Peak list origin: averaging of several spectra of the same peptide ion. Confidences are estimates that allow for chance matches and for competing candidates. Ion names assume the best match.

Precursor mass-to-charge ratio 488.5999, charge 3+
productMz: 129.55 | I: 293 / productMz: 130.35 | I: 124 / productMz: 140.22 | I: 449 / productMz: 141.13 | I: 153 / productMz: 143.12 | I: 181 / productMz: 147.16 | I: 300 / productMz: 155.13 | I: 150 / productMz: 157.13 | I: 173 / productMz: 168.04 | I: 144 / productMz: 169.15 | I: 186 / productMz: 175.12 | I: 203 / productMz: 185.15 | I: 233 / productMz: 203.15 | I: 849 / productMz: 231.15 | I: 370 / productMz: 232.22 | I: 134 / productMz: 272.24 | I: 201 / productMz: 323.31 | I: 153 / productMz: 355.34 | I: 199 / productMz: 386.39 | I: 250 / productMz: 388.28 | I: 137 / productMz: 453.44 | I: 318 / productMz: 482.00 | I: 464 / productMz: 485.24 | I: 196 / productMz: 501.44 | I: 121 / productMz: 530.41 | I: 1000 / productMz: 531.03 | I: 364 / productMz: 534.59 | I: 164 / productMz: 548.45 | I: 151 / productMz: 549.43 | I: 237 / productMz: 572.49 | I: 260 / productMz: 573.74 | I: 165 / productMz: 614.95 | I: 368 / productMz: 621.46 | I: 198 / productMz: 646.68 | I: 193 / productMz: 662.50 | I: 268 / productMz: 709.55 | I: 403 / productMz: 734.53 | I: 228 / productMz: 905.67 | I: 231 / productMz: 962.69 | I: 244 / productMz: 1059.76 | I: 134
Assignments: 147.16: y1 +K, 388.28: y4 +AGL, 501.44: y5 +L, 572.49: y6 +A, 709.55: y7 +H, 355.34: y7²⁺, 905.67: y9 +PV, 453.44: y9²⁺, 962.69: y10 +G, 482.00: y10²⁺, 1059.76: y11 +P, 530.41: y11²⁺, 231.15: b2 +TE, 203.15: a2
Putative peptide: TESSPGPVHALAGLK, high, 99%
Modifications: none; Matched intensity: 48%; Bond coverage: 9 of 14; Order taken from the database: T1-E2, P7-V8, A12-L14

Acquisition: The sample originates from Zea mays. Peptides were fragmented with HCD. The fragment scans are low resolution (about ±0.5 m/z).